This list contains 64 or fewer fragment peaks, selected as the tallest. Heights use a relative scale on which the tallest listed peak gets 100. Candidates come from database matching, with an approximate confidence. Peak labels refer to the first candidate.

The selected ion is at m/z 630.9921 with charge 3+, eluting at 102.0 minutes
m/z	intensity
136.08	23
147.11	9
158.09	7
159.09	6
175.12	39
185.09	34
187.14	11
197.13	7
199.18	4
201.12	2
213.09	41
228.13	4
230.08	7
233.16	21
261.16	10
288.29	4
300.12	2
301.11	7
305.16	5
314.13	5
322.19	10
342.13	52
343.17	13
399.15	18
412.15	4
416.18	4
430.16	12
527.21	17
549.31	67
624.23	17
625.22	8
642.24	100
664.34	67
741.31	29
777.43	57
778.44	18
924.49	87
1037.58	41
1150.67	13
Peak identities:
158.09,y1-NH3
175.12,y1
185.09,a2
213.09,b2
228.13,internal-NI
230.08,internal-DN
233.16,internal-LF-CO
261.16,internal-LF
301.11,internal-GQD
305.16,y2-NH3
314.13,a3
322.19,y2
342.13,b3
399.15,b4
430.16,internal-EGQD
527.21,b5
549.31,y4
624.23,b6-H2O
642.24,b6
664.34,y5
741.31,b7
777.43,y6
924.49,y7
1037.58,y8
Suggested sequence: (+26.02)-DAEGQDVLLFIDNIFR
Match probability: 90%
Modified residues: an acetaldehyde adduct on the N-terminus | Calculated mass: 1889.9523 Da | Share of listed intensity explained: 85% | Bond coverage: 13 of 15 | Neutral mass: 1889.954 Da | Order not shown by the fragments: D1-A2, N13-I14

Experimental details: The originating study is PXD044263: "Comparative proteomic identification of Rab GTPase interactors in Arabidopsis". Biological source: Arabidopsis thaliana. Sample conditions: strain: Col-0; material: roots; treatment: naphthyl acetic acid; dose: 5 µM; time: 3 days after treatment (17 days growth); medium: 0.3x Murashige and Skoog, 1% sucrose, liquid; extract: anti-GFP co-immunoprecipitation of crosslinked microsomes. The peptides result from digestion with trypsin. Spectra from Q Exactive.